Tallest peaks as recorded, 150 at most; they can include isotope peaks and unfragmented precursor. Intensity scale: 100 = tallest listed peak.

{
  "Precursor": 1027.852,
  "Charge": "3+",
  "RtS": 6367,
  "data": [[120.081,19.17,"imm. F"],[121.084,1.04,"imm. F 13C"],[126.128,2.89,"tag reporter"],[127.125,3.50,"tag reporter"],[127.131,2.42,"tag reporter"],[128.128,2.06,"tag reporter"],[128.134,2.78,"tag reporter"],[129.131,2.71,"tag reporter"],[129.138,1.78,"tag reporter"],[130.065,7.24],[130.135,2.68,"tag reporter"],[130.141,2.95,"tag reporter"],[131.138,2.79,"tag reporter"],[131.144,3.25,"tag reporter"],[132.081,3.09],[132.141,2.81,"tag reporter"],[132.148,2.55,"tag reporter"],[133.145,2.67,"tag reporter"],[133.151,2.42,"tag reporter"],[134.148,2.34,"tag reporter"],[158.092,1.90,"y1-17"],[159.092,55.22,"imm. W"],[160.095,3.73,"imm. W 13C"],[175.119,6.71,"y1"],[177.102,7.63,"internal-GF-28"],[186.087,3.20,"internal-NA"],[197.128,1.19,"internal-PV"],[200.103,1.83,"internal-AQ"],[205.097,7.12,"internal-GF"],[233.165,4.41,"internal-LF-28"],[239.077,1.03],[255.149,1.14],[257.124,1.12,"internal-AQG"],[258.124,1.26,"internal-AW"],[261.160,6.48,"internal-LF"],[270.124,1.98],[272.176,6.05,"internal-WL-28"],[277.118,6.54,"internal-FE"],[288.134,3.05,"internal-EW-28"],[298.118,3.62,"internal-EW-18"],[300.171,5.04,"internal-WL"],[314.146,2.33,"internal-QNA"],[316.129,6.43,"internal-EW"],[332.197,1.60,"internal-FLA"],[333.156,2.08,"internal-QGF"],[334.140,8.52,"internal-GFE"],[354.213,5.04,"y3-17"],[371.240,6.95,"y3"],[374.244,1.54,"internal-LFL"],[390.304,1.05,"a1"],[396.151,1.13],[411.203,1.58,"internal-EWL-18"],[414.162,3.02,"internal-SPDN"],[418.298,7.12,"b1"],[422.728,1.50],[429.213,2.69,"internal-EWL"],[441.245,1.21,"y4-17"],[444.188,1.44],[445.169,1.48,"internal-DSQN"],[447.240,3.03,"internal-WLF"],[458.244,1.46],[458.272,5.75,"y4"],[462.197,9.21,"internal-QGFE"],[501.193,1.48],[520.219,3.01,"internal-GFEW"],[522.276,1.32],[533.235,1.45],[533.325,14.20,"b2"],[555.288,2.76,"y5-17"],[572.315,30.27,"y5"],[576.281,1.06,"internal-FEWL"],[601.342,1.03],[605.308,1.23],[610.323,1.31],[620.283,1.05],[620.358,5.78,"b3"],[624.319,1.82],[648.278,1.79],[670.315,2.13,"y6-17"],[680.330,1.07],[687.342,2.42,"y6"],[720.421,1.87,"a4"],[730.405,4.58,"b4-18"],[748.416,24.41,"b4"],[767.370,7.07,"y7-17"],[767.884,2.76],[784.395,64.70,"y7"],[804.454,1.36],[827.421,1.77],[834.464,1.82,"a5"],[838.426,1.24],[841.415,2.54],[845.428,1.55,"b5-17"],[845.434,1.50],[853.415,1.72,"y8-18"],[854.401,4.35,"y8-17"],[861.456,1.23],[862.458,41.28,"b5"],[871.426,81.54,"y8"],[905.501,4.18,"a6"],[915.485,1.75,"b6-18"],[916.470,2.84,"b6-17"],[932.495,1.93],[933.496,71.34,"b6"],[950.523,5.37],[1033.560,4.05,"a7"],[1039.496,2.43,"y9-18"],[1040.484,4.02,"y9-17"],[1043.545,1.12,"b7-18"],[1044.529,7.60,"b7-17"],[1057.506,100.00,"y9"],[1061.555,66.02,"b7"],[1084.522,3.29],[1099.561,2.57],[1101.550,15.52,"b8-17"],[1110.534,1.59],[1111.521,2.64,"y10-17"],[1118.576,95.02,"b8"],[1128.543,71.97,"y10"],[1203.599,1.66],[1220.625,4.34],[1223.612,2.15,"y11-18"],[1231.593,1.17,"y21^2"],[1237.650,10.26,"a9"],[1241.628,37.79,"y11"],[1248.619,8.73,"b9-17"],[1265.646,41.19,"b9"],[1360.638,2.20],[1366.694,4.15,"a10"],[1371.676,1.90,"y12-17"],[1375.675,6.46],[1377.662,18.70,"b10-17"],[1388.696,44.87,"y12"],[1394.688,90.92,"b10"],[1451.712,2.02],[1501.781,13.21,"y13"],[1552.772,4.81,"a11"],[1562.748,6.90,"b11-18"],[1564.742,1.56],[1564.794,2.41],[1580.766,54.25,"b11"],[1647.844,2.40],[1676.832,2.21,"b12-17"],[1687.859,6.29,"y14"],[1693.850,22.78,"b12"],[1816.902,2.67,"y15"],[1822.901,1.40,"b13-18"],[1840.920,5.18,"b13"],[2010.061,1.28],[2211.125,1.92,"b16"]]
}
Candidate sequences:
- [+304.2071]-LDSQNAQGFEWLFLAWSPDNSPVR: 99%
Modifications: a TMTpro tag on the N-terminus; Elemental formula: C135[13C]7H206N34[15N]2O41; Calculated monoisotopic mass: 3080.5317 Da; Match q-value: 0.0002; From protein: Twinfilin actin-binding protein 2 (Twf2, B0BMY7); Position in protein: 73-96; Species: Rattus norvegicus; Order not shown by the fragments: P22-V23

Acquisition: The sample was obtained from Rattus norvegicus. The sample: material: hippocampus; time: young adult (8 weeks old at start); tmt mix: ethanol gavage and water gavage rats; fraction: 13. Enzyme used for proteolysis: trypsin. Tandem mass spectra were obtained on Q Exactive HF.